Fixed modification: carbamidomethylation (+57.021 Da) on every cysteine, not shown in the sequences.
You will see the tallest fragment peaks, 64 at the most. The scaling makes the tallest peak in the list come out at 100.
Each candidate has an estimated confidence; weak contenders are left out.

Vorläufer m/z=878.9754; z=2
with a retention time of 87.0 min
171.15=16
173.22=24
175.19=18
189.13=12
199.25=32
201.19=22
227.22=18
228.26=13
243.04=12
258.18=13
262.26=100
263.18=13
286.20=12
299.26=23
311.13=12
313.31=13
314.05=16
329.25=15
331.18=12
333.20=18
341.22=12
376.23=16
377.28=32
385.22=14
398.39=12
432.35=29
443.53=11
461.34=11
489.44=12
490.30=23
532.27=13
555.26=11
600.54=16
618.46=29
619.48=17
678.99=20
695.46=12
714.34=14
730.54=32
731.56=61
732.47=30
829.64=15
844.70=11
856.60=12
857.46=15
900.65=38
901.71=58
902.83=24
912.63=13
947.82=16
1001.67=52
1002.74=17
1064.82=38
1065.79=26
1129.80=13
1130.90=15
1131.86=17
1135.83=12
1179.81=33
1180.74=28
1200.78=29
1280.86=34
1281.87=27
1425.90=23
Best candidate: LLNSEAQTAVNAIVGEK (99%)
Explained intensity: 25%; Bonds covered: 10 of 16; Stretches of unproven order: S4-E5, N11-I13, G15-K17
Interpreted peaks:
m/z 333.20: y3 +GEK
m/z 432.35: y4 +V
m/z 730.54: y7 +NAI
m/z 829.64: y8 +V
m/z 900.65: y9 +A
m/z 1001.67: y10 +T
m/z 1129.80: y11 +Q
m/z 1200.78: y12 +A
m/z 227.22: b2 +LL
m/z 341.22: b3 +N
m/z 857.46: b8
m/z 199.25: a2
m/z 313.31: a3
m/z 600.54: a6
m/z 1002.74: y10+i

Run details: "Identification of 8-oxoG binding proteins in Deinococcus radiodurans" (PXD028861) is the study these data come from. Taxon: Deinococcus radiodurans R1 = ATCC 13939 = DSM 20539. Lysates were pulled down with biotinylated 8-oxoG or unmodified 24-mer RNA on streptavidin beads and eluted with high salt. The eluate was run briefly into SDS-PAGE and digested with trypsin in-gel. LC-MS/MS on Orbitrap, with Sequest HT spectral counting. Sample details: strain: R1 (ATCC 13939); material: whole-cell lysate; genotype: wild type; treatment: 8-oxoG-modified RNA bait; medium: TGY; time: harvested at OD600 0.8; extract: RNA affinity pull-down eluate. Digestion was done with trypsin. The method of fragmentation was HCD. Expect fragment mass errors of up to 0.5 m/z.